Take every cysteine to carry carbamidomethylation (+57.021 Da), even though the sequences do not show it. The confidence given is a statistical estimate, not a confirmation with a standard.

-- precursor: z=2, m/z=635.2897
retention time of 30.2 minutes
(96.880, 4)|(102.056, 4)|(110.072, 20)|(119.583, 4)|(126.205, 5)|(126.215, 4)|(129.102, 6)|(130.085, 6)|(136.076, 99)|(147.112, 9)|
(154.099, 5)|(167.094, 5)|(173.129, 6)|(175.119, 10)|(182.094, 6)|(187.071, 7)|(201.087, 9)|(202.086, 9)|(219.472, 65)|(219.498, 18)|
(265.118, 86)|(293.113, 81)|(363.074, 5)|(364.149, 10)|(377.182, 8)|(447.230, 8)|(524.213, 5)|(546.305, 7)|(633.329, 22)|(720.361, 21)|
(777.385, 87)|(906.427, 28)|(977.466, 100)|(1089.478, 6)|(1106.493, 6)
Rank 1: YEAEGSSVNSAR
Estimated confidence: 99%
Modified residues: none; Molecular formula: C51H80N16O22; Monoisotopic mass: 1268.5633 Da; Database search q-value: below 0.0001; Protein match: Blanks (blanks, Q9VRL8); Organism: Drosophila melanogaster; Observed mass: 1268.565 Da
Interpreted peaks:
175.119,y1
447.230,y4
633.329,y6
720.361,y7
777.385,y8
906.427,y9
977.466,y10
293.113,b2
364.149,b3
1089.478,y11-NH3
265.118,a2
187.071,int. EG
201.087,int. EA
102.056,imm(E)
136.076,imm(Y)

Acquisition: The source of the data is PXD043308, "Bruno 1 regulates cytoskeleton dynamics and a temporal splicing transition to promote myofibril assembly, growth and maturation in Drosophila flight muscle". The origin of the sample is Drosophila melanogaster. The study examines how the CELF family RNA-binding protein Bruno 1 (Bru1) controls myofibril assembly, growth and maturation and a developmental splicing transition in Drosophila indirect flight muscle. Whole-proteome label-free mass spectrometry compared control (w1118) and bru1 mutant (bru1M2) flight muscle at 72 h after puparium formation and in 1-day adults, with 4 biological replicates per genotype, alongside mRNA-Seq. Recorded for this sample: material: flight muscle. Digestion of the proteins employed trypsin. Spectra from Q Exactive HF, fragmentation method HCD.